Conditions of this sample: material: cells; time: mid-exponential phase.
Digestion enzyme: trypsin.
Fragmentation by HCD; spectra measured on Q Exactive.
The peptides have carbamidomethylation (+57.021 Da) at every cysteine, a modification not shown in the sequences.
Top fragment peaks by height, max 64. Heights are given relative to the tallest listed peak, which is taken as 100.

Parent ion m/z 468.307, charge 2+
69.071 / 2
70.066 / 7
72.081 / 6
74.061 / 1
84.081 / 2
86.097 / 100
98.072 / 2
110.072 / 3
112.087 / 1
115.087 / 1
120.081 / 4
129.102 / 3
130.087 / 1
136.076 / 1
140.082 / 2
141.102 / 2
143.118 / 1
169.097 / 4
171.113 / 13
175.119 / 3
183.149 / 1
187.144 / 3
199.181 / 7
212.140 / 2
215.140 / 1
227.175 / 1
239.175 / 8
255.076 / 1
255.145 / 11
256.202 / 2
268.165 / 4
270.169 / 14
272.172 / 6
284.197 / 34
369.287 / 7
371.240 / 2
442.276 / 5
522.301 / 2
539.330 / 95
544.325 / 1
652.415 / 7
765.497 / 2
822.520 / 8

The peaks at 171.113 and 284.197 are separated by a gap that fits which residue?
That is a gap of 113.084, so it matches leucine or isoleucine (L/I) (residue mass 113.084).

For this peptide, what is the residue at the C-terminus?
Arginine, symbol R.

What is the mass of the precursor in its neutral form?
934.599 Da, from (m/z − 1.00728) × 2.

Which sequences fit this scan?
IGLIPAVPR
Confidence: almost certain, 99%

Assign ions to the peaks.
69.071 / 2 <?>
70.066 / 7 <Imm-P>
72.081 / 6 <Imm-V>
74.061 / 1 <?>
84.081 / 2 <?>
86.097 / 100 <Imm-L/I>
98.072 / 2 <?>
110.072 / 3 <?>
112.087 / 1 <Imm-R-NH3>
115.087 / 1 <?>
120.081 / 4 <?>
129.102 / 3 <?>
130.087 / 1 <?>
136.076 / 1 <?>
140.082 / 2 <?>
141.102 / 2 <internal PA-CO>
143.118 / 1 <a2>
169.097 / 4 <internal PA>
171.113 / 13 <b2>
175.119 / 3 <y1>
183.149 / 1 <?>
187.144 / 3 <?>
199.181 / 7 <internal LI-CO>
212.140 / 2 <?>
215.140 / 1 <?>
227.175 / 1 <internal LI>
239.175 / 8 <?>
255.076 / 1 <?>
255.145 / 11 <y2-NH3>
256.202 / 2 <a3>
268.165 / 4 <internal PAV>
270.169 / 14 <y5^2+>
272.172 / 6 <y2>
284.197 / 34 <b3>
369.287 / 7 <?>
371.240 / 2 <y3>
442.276 / 5 <y4>
522.301 / 2 <y5-NH3>
539.330 / 95 <y5>
544.325 / 1 <?>
652.415 / 7 <y6>
765.497 / 2 <y7>
822.520 / 8 <y8>

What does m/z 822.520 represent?
The peak at m/z 822.520 is assigned to y8, which represents the last 8 residues (GLIPAVPR), charge 1+.